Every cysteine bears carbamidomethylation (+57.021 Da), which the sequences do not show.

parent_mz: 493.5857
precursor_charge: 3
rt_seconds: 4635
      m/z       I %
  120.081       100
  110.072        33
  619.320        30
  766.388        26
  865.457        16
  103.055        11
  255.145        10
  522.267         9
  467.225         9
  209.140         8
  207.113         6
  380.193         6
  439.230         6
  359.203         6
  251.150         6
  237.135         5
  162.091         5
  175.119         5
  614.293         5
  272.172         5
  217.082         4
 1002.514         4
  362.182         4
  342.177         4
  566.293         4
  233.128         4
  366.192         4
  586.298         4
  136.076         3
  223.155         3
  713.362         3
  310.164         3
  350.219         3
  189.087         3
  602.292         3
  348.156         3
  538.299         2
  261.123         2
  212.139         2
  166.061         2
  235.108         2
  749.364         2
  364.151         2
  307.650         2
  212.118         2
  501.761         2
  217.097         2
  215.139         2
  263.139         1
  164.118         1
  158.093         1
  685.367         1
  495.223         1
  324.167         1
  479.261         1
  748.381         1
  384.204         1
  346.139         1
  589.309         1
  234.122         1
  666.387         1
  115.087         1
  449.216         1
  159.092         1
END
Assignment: FSELHVFPYSPR [0.99]
PTMs: none; Chemical formula: C71H99N17O18; Monoisotopic mass: 1477.7354 Da; Precursor error: -0.1 ppm; Explained intensity: 88%; Bond coverage: 10 of 11; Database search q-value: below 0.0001; Observed mass: 1477.735 Da; Residues whose order the peaks leave open: F1-S2
Fragment assignments: y1 = 175.119 | y2 = 272.172 | y3 = 359.203 | y4 = 522.267 | y5 = 619.320 | y5^2 = 310.164 | y6 = 766.388 | y7 = 865.457 | y8 = 1002.514 | y8^2 = 501.761 | b2 = 235.108 | b3 = 364.151 | b5 = 614.293 | b5^2 = 307.650 | b6 = 713.362 | y1-NH3 = 158.093 | y2-NH3 = 255.145 | y3-NH3 = 342.177 | y5-NH3 = 602.292 | y6-H2O = 748.381 | y6-NH3 = 749.364 | b2-H2O = 217.097 | b3-H2O = 346.139 | a2 = 207.113 | a5 = 586.298 | a6 = 685.367 | int SE-CO = 189.087 | int HV-CO = 209.140 | int SE = 217.082 | int LH-CO = 223.155 | int PY-CO = 233.128 | int HV = 237.135 | int LH = 251.150 | int PY = 261.123 | int PYS = 348.156 | int LHV = 350.219 | int ELH-H2O = 362.182 | int ELH = 380.193 | int HVF = 384.204 | int SELH = 467.225 | int ELHV = 479.261 | int FPYS = 495.223 | immonium H = 110.072 | immonium F = 120.081 | immonium Y = 136.076

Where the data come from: Species of origin: Staphylococcus aureus. Cells were lysed with lysostaphin and deoxycholate, reduced with TCEP, alkylated with chloroacetamide, precipitated with chloroform-methanol, digested with trypsin and desalted on C18. Analysis was by nanoLC reversed-phase C18 on a Q Exactive HF-X with nano-ESI. Sample details: strain: SA191REV (sequence type 239); material: cells; medium: LB. The peptides come from proteins digested with trypsin.